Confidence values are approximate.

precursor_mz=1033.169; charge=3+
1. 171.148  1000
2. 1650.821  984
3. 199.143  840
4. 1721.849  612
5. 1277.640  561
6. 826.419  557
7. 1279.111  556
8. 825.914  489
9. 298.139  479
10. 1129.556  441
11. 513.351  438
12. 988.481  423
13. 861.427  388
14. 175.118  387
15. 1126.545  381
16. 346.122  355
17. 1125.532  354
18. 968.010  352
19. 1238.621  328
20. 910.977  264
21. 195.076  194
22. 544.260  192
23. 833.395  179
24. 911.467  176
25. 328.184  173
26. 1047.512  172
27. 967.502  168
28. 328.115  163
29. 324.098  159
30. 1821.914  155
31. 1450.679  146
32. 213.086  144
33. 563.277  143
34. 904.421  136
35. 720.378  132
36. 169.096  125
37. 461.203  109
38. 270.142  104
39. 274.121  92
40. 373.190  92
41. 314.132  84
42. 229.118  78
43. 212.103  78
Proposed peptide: VVETDPAEYC(+57.02)IVAPDTVIHC(+57.02)EGEPIKR - confident
PTMs: carbamidomethylation on C10 and carbamidomethylation on C20
Share of listed intensity explained: 80%
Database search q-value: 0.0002
Ion assignments:
1. 171.148  1000 "a2"
2. 1650.821  984 "y14"
3. 199.143  840 "b2"
4. 1721.849  612 "y15"
5. 1277.640  561 "y22++"
6. 826.419  557 "y14++ iso1"
7. 1279.111  556 "unassigned"
8. 825.914  489 "y14++"
9. 298.139  479 "int PAE"
10. 1129.556  441 "unassigned"
11. 513.351  438 "y4"
12. 988.481  423 "y8"
13. 861.427  388 "y15++"
14. 175.118  387 "y1"
15. 1126.545  381 "unassigned"
16. 346.122  355 "int ETD"
17. 1125.532  354 "y9"
18. 968.010  352 "y17++ iso1"
19. 1238.621  328 "y10"
20. 910.977  264 "y16++"
21. 195.076  194 "unassigned"
22. 544.260  192 "b5"
23. 833.395  179 "unassigned"
24. 911.467  176 "unassigned"
25. 328.184  173 "b3"
26. 1047.512  172 "y18++"
27. 967.502  168 "y17++"
28. 328.115  163 "int ETD-H2O"
29. 324.098  159 "int YC(+57.02)"
30. 1821.914  155 "unassigned"
31. 1450.679  146 "unassigned"
32. 213.086  144 "int DP"
33. 563.277  143 "y9++"
34. 904.421  136 "unassigned"
35. 720.378  132 "unassigned"
36. 169.096  125 "int PA"
37. 461.203  109 "int PAEY"
38. 270.142  104 "unassigned"
39. 274.121  92 "int C(+57.02)I"
40. 373.190  92 "int C(+57.02)IV"
41. 314.132  84 "int TDP"
42. 229.118  78 "int VE"
43. 212.103  78 "unassigned"

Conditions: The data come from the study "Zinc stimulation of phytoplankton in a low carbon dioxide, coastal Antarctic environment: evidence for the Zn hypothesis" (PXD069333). Shipboard incubation experiments with natural coastal Antarctic phytoplankton communities tested whether zinc, iron and vitamin B12 limit growth. Seawater was amended with iron, zinc, B12, combinations, or the iron chelator desferrioxamine B, and the biomass was analysed by metaproteomics to detect zinc and iron stress proteins. Sample details: organism: marine phytoplankton community (marine metagenome); material: seawater particulate biomass on GFF filter; setting: coastal Antarctic surface ocean, shipboard incubation. Proteins were proteolysed with trypsin. Instrument of acquisition: Orbitrap Fusion.